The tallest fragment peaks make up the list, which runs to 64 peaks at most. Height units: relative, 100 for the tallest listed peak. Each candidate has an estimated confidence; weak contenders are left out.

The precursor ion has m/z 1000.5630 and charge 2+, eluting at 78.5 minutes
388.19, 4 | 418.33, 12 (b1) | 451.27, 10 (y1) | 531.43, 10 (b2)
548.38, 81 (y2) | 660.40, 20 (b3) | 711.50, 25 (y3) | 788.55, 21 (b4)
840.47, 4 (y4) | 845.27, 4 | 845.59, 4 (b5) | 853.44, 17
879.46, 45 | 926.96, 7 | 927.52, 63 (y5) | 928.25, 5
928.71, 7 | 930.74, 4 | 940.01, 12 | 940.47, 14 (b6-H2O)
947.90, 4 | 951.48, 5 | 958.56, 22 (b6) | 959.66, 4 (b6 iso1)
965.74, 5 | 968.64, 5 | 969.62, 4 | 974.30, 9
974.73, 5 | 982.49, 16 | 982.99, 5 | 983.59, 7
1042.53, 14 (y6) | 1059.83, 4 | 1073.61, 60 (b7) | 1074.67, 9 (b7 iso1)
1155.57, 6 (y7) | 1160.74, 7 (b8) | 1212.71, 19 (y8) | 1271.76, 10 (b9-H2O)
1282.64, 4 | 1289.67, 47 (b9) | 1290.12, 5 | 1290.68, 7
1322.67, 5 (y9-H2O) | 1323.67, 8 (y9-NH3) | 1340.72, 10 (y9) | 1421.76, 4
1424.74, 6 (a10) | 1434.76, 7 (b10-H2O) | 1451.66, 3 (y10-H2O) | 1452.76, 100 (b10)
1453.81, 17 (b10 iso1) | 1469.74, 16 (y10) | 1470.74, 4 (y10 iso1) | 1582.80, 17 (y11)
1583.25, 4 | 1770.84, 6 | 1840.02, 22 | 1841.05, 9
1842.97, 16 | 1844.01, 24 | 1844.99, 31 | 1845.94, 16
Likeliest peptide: (+304.21)-LLEQGLDSEYPK(+304.21)
Confidence: very high, 99%
Chemical formula: C78[13C]14H148N16[15N]4O28
Monoisotopic mass: 1999.1123 Da
Mass error: -0.4 ppm
Bond coverage: 11 of 11
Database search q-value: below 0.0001
Protein: Sugar ABC transporter sugar-binding protein (KY5_6173, A0A291QHK6)
Location: 192-203
Order taken from the database: none

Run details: Organism of origin: Streptomyces formicae. The study examines how the formicamycin biosynthetic gene cluster in Streptomyces formicae is regulated by its pathway-specific regulators, including the redox-sensitive MarR-family repressor ForJ. Whole-cell proteomics compared wild type with a forJ deletion mutant grown on solid medium, using TMT16plex multiplexing with high-pH reversed-phase fractionation. Conditions of this sample: material: whole-cell biomass; medium: SFM agar; time: 5 days growth. Proteins were cut into peptides with trypsin. Acquired on Orbitrap Eclipse with CID. Fragments were measured at unit resolution, so match them within 0.5 m/z.